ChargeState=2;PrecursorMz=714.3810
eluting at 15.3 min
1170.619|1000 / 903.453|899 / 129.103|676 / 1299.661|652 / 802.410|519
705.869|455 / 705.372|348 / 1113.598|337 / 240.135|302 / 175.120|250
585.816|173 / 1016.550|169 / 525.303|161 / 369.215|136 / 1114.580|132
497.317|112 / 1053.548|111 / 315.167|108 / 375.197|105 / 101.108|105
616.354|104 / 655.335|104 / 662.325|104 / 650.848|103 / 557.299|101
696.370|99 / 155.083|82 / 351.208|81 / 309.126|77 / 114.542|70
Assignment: KEGPITGEQIAER - 99%
Formula: C60H102N18O22 | Calculated mass: 1426.7416 Da | Error: +4.1 ppm | Bonds covered: 9 of 12 | Precursor neutral mass: 1426.747 Da | Residues the ladder does not order: G7-E8, Q9-I10, A11-E12
Peak labels:
* 101.108 = a1
* 155.083 = internal GP
* 175.120 = y1
* 240.135 = b2-H2O
* 315.167 = b3
* 369.215 = internal GPIT
* 375.197 = y3
* 525.303 = b5
* 557.299 = y10(2+)
* 585.816 = y11(2+)
* 616.354 = y5
* 705.372 = precursor-H2O(2+)
* 705.869 = precursor-NH3(2+)
* 802.410 = y7
* 903.453 = y8
* 1016.550 = y9
* 1053.548 = b10
* 1113.598 = y10
* 1170.619 = y11
* 1299.661 = y12

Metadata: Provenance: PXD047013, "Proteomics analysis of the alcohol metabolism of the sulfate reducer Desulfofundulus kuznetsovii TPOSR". The origin of the sample is Desulfofundulus sp. TPOSR. The sample: strain: TPOSR (DSM 110707); genome: GCF_011393055.1; material: cells; treatment: lactate (20 mM) as electron donor; time: mid-exponential phase. Proteins were subjected to digestion with trypsin. MS/MS on Orbitrap Exploris 480, fragmentation by HCD.